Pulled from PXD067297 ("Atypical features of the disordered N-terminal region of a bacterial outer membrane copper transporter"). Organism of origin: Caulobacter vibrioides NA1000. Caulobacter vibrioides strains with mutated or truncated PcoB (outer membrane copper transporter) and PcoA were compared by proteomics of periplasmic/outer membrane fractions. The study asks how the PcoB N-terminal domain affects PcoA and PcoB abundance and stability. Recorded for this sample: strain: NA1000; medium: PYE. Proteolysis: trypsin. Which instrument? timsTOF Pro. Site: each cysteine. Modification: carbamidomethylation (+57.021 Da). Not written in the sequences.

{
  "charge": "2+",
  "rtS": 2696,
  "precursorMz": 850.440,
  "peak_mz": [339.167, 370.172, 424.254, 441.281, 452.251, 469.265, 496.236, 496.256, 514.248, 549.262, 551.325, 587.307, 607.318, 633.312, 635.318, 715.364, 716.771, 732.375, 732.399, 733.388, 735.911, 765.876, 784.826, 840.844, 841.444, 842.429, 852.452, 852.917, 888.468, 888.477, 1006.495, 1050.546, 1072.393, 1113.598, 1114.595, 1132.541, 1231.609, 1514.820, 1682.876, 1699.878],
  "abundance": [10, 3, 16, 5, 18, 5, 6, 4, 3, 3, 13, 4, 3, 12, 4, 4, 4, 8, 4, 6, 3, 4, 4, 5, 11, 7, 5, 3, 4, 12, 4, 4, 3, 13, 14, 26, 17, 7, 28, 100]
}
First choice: QGLGIVEDGVVACLGGR
ID confidence: 90%
Calculated mass: 1698.8723 Da
Share of listed intensity explained: 55%
Bonds covered: 5 of 16
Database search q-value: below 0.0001
Taxon: Caulobacter vibrioides
Residues the ladder does not order: Q1-I5, E7-D8, G9-V10, A12-R17
Peak identities:
633.31: y(6)
732.38: y(7)
888.47: y(9)
1132.54: y(11)
1231.61: y(12)
339.17: b(4)-NH3
452.25: b(5)-NH3
551.33: b(6)-NH3
1050.55: b(11)-NH3
841.44: p-H2O++
1699.88: p